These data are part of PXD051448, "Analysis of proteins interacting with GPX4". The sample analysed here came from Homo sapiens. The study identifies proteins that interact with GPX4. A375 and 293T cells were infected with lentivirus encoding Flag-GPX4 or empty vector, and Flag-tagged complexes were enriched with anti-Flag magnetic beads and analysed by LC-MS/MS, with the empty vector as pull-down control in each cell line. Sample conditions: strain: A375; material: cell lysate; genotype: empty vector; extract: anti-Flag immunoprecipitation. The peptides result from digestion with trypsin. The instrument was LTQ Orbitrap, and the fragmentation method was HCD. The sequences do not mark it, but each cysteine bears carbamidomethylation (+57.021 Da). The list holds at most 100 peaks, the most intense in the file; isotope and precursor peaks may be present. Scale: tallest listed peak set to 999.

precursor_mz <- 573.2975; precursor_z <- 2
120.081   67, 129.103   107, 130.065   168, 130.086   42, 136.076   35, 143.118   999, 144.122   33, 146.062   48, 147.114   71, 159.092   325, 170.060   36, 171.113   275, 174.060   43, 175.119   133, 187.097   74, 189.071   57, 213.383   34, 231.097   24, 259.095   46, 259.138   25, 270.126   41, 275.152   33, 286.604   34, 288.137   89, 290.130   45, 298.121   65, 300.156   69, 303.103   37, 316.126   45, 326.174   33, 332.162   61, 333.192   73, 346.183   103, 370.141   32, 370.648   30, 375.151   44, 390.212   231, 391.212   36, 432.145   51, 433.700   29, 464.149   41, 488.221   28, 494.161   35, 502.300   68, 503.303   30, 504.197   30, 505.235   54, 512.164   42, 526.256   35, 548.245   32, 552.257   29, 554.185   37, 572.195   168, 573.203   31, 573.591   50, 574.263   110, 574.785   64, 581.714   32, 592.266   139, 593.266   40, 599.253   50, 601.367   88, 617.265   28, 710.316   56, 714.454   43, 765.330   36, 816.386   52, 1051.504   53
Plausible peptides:
1. (+26.02)-M(+15.99)EELVVEVR (low, 40%)
Observed mass: 1144.580 Da
Annotation: 146.062 (a1) | 174.060 (b1) | 175.119 (y1) | 303.103 (b2) | 432.145 (b3) | 502.300 (y4) | 503.303 (y4 iso1) | 601.367 (y5) | 714.454 (y6)